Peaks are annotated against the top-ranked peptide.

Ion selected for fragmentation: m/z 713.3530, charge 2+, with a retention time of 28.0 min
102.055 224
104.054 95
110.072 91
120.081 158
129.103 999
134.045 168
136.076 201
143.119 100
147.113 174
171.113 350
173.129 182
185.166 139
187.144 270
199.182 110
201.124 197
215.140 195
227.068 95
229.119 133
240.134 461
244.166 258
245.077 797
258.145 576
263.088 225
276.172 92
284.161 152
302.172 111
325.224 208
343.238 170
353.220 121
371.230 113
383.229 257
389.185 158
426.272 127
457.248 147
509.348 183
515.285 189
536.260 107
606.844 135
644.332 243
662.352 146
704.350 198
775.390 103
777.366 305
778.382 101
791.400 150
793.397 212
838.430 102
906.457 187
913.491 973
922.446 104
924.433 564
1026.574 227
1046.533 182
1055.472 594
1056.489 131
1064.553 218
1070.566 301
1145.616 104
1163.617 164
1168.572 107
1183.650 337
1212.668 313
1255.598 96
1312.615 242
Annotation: y1 = 134.045; y2 = 263.088; y7 = 777.366; y7++ = 389.185; y8 = 924.433; y9 = 1055.472; y10 = 1168.572; y11 = 1255.598; y12 = 1312.615; b2 = 171.113; b3 = 258.145; b4 = 371.230; b10 = 1064.553; b11 = 1163.617; y2-H2O = 245.077; b3-H2O = 240.134; b4-H2O = 353.220; b10-H2O = 1046.533; b11-H2O = 1145.616; a2 = 143.119; a4 = 343.238; precursor-H2O++ = 704.350; int. SL-CO = 173.129; int. SL = 201.124; int. VE = 229.119; int. FK = 276.172; immonium E = 102.055; immonium M = 104.054; immonium F = 120.081
Possible identities:
- IGSLMFKEGTVED 99%
Modifications: none
Formula: C62H100N14O22S
Monoisotopic mass: 1424.6857 Da
Precursor error: +4.0 ppm
Explained intensity: 48%
Organism: Methanococcus maripaludis
Observed mass: 1424.691 Da
Cleavage: one end was not made by the enzyme
Stretches of unproven order: K7-T10

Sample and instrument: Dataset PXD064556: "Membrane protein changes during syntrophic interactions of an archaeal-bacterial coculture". Species listed for the study: Nitratidesulfovibrio vulgaris str. Hildenborough and Methanococcus maripaludis S2. Experimental condition: treatment: monoculture; material: whole cells; medium: CCMA medium, anaerobic, 37 °C; time: stationary phase. The proteins were cleaved with trypsin. Spectra from Orbitrap Exploris 480, fragmentation method HCD.